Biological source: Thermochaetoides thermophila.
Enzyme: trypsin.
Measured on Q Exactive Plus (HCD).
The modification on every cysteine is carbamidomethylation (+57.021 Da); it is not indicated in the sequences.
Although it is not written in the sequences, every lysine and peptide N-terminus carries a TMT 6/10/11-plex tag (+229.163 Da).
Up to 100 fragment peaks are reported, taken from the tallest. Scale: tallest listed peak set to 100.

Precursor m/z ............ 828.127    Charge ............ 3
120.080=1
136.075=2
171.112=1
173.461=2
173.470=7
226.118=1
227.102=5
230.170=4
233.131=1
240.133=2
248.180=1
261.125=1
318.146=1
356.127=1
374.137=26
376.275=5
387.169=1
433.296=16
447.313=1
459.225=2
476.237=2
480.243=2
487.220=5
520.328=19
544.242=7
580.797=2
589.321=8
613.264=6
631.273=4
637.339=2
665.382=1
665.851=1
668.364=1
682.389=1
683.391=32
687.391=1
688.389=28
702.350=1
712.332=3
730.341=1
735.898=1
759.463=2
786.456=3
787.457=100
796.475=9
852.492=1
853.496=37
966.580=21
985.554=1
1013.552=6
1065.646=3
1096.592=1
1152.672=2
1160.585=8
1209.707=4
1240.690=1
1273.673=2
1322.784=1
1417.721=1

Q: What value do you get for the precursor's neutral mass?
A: 2481.359 Da, obtained as 3 × (m/z − 1.00728).

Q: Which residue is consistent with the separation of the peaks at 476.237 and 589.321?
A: gap=113.084; residue=leucine or isoleucine (L/I); residue mass=113.084

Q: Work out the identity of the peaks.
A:
mz,ion
376.275,y1+
433.296,y2+
520.328,y3+
683.391,y4+
796.475,y5+
853.496,y6+
966.580,y7+
1065.646,y8+
1152.672,y9+
1209.707,y10+
1322.784,y11+
476.237,b2+
589.321,b3+
688.389,b4+
787.457,b5+
1013.552,b7+
1160.585,b8+
1273.673,b9+
1417.721,b11+
665.382,y4-H2O+
1096.592,b8-CH4SO+
759.463,a5+
985.554,a7+
171.112,internal IG
227.102,internal PE
233.131,internal M(ox)I-CO
261.125,internal M(ox)I
318.146,internal M(ox)IG
356.127,internal PEM(ox)-H2O
374.137,internal PEM(ox)
487.220,internal PEM(ox)I
544.242,internal PEM(ox)IG
631.273,internal PEM(ox)IGS
136.075,imm(Y)
230.170,tag ion

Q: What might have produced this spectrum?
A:
  DMIVVPEM(ox)IGSVIGIYSGK | almost certain